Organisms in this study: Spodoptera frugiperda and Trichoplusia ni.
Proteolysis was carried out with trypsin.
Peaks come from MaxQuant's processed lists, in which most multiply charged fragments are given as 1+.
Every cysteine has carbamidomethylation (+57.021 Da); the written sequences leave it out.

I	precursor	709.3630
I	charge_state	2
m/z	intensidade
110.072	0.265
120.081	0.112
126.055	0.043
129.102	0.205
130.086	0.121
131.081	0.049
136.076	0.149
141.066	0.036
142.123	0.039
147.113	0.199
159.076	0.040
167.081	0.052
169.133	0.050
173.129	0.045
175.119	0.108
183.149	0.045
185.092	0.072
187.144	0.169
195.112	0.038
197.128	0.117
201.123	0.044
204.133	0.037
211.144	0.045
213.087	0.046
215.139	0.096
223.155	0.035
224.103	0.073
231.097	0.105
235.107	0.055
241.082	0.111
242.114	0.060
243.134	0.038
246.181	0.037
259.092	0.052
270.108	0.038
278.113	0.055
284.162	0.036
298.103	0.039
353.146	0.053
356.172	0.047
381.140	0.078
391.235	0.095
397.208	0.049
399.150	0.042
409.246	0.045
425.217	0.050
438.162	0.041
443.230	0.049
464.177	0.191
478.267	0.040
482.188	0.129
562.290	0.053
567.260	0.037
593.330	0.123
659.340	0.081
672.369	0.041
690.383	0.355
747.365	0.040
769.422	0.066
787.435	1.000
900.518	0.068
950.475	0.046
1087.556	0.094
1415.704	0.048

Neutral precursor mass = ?
Using (m/z − 1.00728) × 2, the mass is 1416.711 Da.

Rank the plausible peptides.
EEGTTLPPPVSYK
Assignment confidence: confident

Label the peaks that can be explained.
| m/z | ion |
|---|---|
| 129.102 | y1-H2O |
| 130.086 | y1-NH3 |
| 131.081 | internal GT-CO |
| 136.076 | Imm-Y |
| 141.066 | internal GT-H2O |
| 147.113 | y1 |
| 159.076 | internal GT |
| 169.133 | internal PV-CO |
| 183.149 | internal LP-CO |
| 187.144 | internal TL-CO |
| 195.112 | internal PP |
| 197.128 | internal PV |
| 211.144 | internal LP |
| 215.139 | internal TL |
| 231.097 | a2 |
| 241.082 | b2-H2O |
| 259.092 | b2 |
| 284.162 | internal PVS |
| 298.103 | b3-H2O |
| 391.235 | internal PPPV |
| 397.208 | y3 |
| 399.150 | b4-H2O |
| 409.246 | internal TLPP |
| 478.267 | y4-H2O |
| 593.330 | y5 |
| 672.369 | y6-H2O |
| 690.383 | y6 |
| 769.422 | y7-H2O |
| 787.435 | y7 |
| 900.518 | y8 |

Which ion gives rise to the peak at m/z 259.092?
That peak, m/z 259.092, is b2: the first 2 residues (EE), charge 1+.

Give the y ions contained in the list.
y1, y3, y5, y6, y7 and y8.